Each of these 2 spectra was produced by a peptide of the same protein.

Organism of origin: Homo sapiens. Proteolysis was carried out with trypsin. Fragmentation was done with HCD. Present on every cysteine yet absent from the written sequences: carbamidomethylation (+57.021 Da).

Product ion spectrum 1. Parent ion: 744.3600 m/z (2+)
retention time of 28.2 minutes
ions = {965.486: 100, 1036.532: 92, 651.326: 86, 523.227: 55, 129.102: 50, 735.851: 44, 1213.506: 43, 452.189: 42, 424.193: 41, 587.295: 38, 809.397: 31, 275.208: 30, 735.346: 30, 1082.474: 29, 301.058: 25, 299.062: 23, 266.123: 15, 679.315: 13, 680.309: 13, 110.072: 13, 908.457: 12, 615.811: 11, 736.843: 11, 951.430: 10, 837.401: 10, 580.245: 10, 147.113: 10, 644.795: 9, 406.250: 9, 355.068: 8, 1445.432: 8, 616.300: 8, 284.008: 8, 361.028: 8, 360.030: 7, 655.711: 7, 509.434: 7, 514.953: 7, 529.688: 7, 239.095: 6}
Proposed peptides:
1. ADAGHAGVSANMMKK (99%)
Fragment matches: 147.11 -> y1, 275.21 -> y2, 406.25 -> y3, 651.33 -> y5, 809.40 -> y7, 908.46 -> y8, 965.49 -> y9, 1036.53 -> y10, 587.30 -> y11^2, 615.81 -> y12^2, 452.19 -> b5, 523.23 -> b6, 580.25 -> b7, 679.32 -> b8, 837.40 -> b10, 951.43 -> b11, 1082.47 -> b12, 1213.51 -> b13, 129.10 -> y1-H2O, 424.19 -> a5, 735.35 -> precursor-H2O^2, 735.85 -> precursor-NH3^2, 266.12 -> internal AGH, 110.07 -> imm H

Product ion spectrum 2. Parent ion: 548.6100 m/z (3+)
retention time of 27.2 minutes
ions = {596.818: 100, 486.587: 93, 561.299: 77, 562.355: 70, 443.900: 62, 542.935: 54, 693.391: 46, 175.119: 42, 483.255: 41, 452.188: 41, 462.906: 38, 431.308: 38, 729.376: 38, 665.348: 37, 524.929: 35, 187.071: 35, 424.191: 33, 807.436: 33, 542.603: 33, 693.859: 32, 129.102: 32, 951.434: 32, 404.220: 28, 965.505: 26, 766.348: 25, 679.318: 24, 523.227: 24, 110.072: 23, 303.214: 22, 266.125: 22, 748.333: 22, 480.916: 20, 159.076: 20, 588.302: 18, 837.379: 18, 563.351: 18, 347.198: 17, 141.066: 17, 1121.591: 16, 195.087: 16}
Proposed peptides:
1. ADAGHAGVSANMMKKR (99%)
Fragment matches: 175.12 -> y1, 303.21 -> y2, 431.31 -> y3, 562.36 -> y4, 693.39 -> y5, 347.20 -> y5^2, 807.44 -> y6, 404.22 -> y6^2, 965.51 -> y8, 483.26 -> y8^2, 1121.59 -> y10, 561.30 -> y10^2, 596.82 -> y11^2, 665.35 -> y12^2, 693.86 -> y13^2, 462.91 -> y13^3, 729.38 -> y14^2, 486.59 -> y14^3, 524.93 -> y15^3, 187.07 -> b2, 452.19 -> b5, 523.23 -> b6, 679.32 -> b8, 766.35 -> b9, 837.38 -> b10, 951.43 -> b11, 588.30 -> y11-NH3^2, 748.33 -> b9-H2O, 159.08 -> a2, 424.19 -> a5, 542.60 -> precursor-H2O^3, 542.94 -> precursor-NH3^3, 195.09 -> internal GH, 266.13 -> internal AGH, 110.07 -> imm H

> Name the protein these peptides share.
Spindlin-1 (SPIN1, Q9Y657).

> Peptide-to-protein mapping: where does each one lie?
ADAGHAGVSANMMKK (15-29), ADAGHAGVSANMMKKR (15-30).

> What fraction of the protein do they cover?
Out of 262 residues, 16; that is 6%.